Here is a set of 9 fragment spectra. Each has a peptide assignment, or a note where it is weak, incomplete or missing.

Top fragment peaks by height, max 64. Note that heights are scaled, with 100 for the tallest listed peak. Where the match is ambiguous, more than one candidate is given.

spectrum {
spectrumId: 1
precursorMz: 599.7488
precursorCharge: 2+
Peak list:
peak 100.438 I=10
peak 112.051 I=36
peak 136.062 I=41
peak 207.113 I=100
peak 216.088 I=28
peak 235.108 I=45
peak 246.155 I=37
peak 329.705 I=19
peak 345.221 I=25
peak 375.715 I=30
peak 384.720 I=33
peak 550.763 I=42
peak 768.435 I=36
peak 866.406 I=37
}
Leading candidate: SFS(ph)T(ph)ASIVAR (35%); SFS(ph)TAS(ph)IVAR (30%); SFST(ph)AS(ph)IVAR (20%)
The peaks do not settle the modification site.
Neutral mass: 1197.483 Da
Peak labels (first sequence): y2 = 246.16 | y3 = 345.22 | b2 = 235.11 | y8-H3PO4 = 866.41 | a2 = 207.11 | parent-H3PO4²⁺ = 550.76

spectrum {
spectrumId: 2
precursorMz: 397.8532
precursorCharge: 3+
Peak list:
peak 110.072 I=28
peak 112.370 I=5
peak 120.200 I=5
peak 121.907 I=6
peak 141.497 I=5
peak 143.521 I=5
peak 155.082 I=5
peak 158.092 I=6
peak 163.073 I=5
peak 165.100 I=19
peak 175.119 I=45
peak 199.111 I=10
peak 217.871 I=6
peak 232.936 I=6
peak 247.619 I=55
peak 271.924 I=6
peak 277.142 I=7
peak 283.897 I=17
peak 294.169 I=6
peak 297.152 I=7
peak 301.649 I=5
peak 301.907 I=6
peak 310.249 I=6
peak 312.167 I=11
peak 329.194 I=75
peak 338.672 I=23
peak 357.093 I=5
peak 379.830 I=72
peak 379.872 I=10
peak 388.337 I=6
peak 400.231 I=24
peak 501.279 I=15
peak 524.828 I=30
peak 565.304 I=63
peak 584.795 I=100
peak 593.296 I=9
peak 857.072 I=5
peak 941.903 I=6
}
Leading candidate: HRMS(ph)VTAPGR (99%)
Formula: C45H79N18O16PS
Explained intensity: 43%
Bond coverage: 5 of 9
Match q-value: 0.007
Neutral mass: 1190.538 Da
Peak labels: y1 = 175.12 | y3 = 329.19 | y3²⁺ = 165.10 | y4 = 400.23 | y5 = 501.28 | b2 = 294.17 | y1-NH3 = 158.09 | y3-NH3 = 312.17 | b2-NH3 = 277.14 | b4-H3PO4²⁺ = 247.62 | b5-H3PO4 = 593.30 | b5-H3PO4²⁺ = 297.15 | internal PG = 155.08 | H immonium = 110.07

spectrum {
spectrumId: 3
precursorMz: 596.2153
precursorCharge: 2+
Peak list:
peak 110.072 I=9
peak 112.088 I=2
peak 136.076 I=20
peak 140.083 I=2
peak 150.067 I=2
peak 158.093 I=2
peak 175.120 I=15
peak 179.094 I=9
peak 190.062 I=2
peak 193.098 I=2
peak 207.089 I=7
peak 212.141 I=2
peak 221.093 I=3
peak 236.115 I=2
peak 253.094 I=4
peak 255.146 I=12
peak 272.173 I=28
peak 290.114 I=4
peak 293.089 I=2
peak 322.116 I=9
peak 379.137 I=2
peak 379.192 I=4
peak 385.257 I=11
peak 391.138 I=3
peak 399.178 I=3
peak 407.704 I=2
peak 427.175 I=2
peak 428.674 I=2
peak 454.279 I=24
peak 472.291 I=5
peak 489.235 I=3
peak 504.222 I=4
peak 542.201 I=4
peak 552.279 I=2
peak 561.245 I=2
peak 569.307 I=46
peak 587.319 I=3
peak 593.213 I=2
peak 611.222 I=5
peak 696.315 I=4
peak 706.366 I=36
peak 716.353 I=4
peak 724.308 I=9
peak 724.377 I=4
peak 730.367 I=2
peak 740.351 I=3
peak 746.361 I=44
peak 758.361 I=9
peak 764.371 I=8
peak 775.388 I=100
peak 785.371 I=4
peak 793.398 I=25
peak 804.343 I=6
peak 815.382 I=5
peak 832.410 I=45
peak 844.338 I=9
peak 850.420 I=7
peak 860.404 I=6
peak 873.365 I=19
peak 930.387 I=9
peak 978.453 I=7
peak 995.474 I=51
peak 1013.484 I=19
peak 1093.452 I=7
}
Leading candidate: YGS(ph)HDS(ph)LPR (99%)
Formula: C44H68N14O21P2
Explained intensity: 36%
Bond coverage: 5 of 8
Neutral mass: 1190.416 Da
Peak labels: y1 = 175.12 | y2 = 272.17 | y3 = 385.26 | y6 = 804.34 | b2 = 221.09 | y1-NH3 = 158.09 | y2-NH3 = 255.15 | y4-H3PO4 = 454.28 | y5-H3PO4 = 569.31 | y6-H3PO4 = 706.37 | y7-H3PO4 = 873.37 | y8-H3PO4 = 930.39 | b3-H3PO4 = 290.11 | b4-H3PO4 = 427.18 | b5-H3PO4 = 542.20 | a2 = 193.10 | H immonium = 110.07 | R-NH3 immonium = 112.09 | Y immonium = 136.08

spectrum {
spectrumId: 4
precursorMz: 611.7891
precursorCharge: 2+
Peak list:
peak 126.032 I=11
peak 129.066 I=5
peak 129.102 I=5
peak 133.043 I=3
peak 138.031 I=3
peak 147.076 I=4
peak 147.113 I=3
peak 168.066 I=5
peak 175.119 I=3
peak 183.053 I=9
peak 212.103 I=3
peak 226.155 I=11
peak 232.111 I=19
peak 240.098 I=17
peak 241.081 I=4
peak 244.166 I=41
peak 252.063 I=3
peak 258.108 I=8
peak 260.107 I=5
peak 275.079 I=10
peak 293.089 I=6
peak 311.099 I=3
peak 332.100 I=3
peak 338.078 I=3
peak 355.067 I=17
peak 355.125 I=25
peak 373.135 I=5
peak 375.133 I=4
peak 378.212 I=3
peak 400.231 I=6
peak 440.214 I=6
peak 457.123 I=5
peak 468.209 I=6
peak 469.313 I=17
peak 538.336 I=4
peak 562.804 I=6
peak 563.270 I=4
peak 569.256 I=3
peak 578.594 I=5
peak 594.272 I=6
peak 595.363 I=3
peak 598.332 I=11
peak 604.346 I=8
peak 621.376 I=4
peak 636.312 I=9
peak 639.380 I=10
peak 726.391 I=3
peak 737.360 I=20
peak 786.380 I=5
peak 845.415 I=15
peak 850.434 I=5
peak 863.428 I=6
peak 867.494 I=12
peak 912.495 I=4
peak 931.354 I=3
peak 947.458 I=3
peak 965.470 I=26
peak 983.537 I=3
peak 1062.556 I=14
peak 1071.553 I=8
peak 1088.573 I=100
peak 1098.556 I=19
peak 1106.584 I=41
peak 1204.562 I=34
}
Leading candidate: EQDLTS(ph)PKPK (98%)
Formula: C49H84N13O21P
Explained intensity: 35%
Bond coverage: 7 of 9
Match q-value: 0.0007
Neutral mass: 1221.564 Da
Peak labels: y1 = 147.11 | y2 = 244.17 | y4 = 469.31 | y5 = 636.31 | y6 = 737.36 | y8 = 965.47 | b2 = 258.11 | b3 = 373.14 | y1-H2O = 129.10 | y2-H2O = 226.16 | y5-H3PO4 = 538.34 | y6-H3PO4 = 639.38 | y8-H3PO4 = 867.49 | y8-H2O = 947.46 | b2-H2O = 240.10 | b2-NH3 = 241.08 | b3-H2O = 355.13 | b4-H2O = 468.21 | b5-H2O = 569.26 | parent-H3PO4²⁺ = 562.80

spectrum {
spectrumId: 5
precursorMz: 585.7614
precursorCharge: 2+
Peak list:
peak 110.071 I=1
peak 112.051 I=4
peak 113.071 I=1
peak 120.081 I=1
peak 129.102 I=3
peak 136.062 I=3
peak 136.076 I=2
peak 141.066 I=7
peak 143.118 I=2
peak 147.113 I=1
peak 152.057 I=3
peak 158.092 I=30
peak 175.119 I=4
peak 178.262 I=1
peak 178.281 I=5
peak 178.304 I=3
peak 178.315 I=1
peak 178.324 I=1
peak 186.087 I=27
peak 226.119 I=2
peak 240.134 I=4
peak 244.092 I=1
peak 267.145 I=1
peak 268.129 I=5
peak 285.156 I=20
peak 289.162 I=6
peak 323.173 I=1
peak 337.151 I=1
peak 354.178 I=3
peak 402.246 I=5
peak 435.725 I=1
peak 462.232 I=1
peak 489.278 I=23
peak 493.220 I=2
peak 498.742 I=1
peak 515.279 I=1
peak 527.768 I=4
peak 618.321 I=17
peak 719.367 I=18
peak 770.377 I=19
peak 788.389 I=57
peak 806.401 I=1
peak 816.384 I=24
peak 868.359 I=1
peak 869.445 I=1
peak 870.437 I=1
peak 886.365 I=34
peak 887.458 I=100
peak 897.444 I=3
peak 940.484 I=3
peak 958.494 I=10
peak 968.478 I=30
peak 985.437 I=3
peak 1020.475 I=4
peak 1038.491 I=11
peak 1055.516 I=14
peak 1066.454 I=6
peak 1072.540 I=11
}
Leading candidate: NAVS(ph)TESLNR (99%)
Formula: C43H76N15O21P
Explained intensity: 66%
Bond coverage: 8 of 9
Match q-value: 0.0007
Neutral mass: 1169.508 Da
Peak labels: y1 = 175.12 | y2 = 289.16 | y3 = 402.25 | y4 = 489.28 | y5 = 618.32 | y6 = 719.37 | y7 = 886.37 | y8 = 985.44 | y8²⁺ = 493.22 | b2 = 186.09 | b3 = 285.16 | y7-H3PO4 = 788.39 | y7-H2O = 868.36 | y8-H3PO4 = 887.46 | y9-H3PO4 = 958.49 | b3-H2O = 267.15 | b3-NH3 = 268.13 | b4-H3PO4 = 354.18 | a2 = 158.09

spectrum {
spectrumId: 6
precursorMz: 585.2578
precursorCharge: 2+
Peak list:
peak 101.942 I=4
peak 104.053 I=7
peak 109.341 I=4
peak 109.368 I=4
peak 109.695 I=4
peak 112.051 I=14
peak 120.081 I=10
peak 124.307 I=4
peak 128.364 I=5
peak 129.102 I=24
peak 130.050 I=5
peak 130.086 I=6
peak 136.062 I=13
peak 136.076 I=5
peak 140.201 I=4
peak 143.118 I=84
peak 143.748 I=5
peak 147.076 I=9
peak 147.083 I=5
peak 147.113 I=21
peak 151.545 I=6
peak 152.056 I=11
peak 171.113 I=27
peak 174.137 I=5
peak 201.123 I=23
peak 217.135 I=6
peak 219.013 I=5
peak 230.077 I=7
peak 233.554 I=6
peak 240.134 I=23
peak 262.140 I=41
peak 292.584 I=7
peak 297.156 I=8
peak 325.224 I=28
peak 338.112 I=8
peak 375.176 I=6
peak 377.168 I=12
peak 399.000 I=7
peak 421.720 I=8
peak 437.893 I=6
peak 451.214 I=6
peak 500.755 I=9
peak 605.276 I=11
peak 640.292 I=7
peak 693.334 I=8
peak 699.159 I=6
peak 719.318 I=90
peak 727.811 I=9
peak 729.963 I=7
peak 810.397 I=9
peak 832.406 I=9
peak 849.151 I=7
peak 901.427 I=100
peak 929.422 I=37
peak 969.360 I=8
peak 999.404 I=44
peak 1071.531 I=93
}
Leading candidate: AVS(ph)LNDLDDK (99%)
Formula: C45H77N12O22P
Explained intensity: 56%
Bond coverage: 7 of 9
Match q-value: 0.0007
Neutral mass: 1168.501 Da
Peak labels: y1 = 147.11 | y2 = 262.14 | y3 = 377.17 | y5 = 605.28 | y6 = 719.32 | y7 = 832.41 | y8 = 999.40 | b2 = 171.11 | b3 = 338.11 | y1-H2O = 129.10 | y1-NH3 = 130.09 | y8-H3PO4 = 901.43 | y8-H3PO4²⁺ = 451.21 | y9-H3PO4²⁺ = 500.76 | b3-H3PO4 = 240.13 | b8-H3PO4 = 810.40 | a2 = 143.12 | internal ND = 230.08

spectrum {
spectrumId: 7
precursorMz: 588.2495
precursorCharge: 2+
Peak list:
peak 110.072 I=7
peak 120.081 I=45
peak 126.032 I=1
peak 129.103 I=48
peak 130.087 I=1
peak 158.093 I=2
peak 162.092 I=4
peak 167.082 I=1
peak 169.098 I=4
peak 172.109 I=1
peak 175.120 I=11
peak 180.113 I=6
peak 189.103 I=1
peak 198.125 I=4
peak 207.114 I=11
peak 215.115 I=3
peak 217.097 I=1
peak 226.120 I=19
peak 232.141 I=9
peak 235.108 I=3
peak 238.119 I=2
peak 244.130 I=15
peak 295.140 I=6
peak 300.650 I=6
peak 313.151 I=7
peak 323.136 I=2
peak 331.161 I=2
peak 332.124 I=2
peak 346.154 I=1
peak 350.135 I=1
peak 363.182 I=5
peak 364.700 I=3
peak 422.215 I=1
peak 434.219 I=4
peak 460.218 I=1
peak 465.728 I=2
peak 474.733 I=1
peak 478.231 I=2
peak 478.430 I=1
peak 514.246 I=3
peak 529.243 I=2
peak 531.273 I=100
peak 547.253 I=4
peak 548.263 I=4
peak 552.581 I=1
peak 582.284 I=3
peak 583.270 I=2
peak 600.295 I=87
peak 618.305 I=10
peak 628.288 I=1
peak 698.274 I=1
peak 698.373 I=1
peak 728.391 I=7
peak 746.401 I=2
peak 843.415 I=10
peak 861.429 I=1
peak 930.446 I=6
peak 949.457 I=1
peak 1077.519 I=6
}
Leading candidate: FSDKS(ph)PAMGR (99%)
Formula: C46H75N14O18PS
Explained intensity: 72%
Bond coverage: 8 of 9
Neutral mass: 1174.484 Da
Peak labels: y1 = 175.12 | y2 = 232.14 | y3 = 363.18 | y4 = 434.22 | y5 = 531.27 | y6 = 698.27 | b2 = 235.11 | b3 = 350.14 | b4 = 478.23 | y1-NH3 = 158.09 | y2-NH3 = 215.12 | y3-NH3 = 346.15 | y5-NH3 = 514.25 | y6-H3PO4 = 600.30 | y6-H3PO4²⁺ = 300.65 | y7-H3PO4 = 728.39 | y7-H3PO4²⁺ = 364.70 | y8-H3PO4 = 843.42 | y8-H3PO4²⁺ = 422.22 | y9-H3PO4 = 930.45 | y9-H3PO4²⁺ = 465.73 | b2-H2O = 217.10 | b3-H2O = 332.12 | b4-H2O = 460.22 | b5-H3PO4 = 547.25 | a2 = 207.11 | internal PA = 169.10 | internal DK = 244.13 | internal SDK-H2O = 313.15 | internal SDK = 331.16 | F immonium = 120.08

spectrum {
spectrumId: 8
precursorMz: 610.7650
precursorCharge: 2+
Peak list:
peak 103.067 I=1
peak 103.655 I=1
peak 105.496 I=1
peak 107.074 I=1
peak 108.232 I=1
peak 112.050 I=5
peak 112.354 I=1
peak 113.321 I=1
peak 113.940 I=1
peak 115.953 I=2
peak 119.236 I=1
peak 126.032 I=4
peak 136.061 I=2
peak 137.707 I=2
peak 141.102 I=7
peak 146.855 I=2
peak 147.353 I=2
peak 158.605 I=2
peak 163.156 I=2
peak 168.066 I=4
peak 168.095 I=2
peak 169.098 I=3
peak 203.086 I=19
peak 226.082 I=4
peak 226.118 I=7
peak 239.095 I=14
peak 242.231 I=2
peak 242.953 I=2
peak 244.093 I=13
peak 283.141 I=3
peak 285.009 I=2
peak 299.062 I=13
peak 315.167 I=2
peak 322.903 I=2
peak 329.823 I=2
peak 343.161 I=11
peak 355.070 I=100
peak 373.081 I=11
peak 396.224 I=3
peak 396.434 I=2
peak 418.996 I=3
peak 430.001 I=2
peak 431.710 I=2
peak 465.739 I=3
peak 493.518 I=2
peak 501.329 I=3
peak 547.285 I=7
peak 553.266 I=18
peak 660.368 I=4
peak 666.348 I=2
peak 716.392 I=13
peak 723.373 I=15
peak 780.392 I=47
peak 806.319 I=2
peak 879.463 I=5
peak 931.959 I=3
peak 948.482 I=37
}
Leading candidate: SSS(ph)VGGLSTM(ox)AK (50%); S(ph)SSVGGLSTM(ox)AK (30%); SS(ph)SVGGLSTM(ox)AK (15%)
The peaks do not settle the modification site.
Neutral mass: 1219.515 Da
Peak labels (first sequence): y5 = 553.27 | y6 = 666.35 | y7 = 723.37 | y8 = 780.39 | y9 = 879.46 | y8-CH4SO = 716.39 | y10-H3PO4 = 948.48 | b3-H3PO4 = 244.09 | b4-H3PO4 = 343.16 | internal GGLS = 315.17

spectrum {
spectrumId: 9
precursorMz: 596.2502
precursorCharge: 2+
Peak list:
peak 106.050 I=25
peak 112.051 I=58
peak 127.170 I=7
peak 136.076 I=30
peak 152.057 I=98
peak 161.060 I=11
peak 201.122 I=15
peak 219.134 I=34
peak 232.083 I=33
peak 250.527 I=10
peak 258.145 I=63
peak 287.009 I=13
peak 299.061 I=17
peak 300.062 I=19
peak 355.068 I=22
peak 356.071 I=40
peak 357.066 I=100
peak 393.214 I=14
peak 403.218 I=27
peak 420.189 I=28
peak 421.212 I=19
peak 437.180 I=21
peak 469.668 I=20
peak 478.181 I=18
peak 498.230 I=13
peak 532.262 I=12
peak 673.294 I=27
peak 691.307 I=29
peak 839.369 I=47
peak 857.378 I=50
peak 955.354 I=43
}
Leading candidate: SGLYSS(ph)NPSLS (60%); SGLYS(ph)SNPSLS (35%)
The peaks do not settle the modification site.
Neutral mass: 1190.486 Da
Peak labels (first sequence): y1 = 106.05 | y2 = 219.13 | y4 = 403.22 | b3 = 258.15 | b4 = 421.21 | y2-H2O = 201.12 | b7-H3PO4 = 691.31 | b9-H2O = 955.35 | a4 = 393.21 | Y immonium = 136.08

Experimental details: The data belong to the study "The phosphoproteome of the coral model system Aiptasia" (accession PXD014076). Sample species: Exaiptasia diaphana. Conditions of this sample: material: whole anemones; extract: TiO2 phosphopeptide enrichment after high pH fractionation. The peptides come from proteins digested with trypsin. These are deconvoluted peaks, so an ion of higher charge, the precursor included, can appear at its 1+ m/z.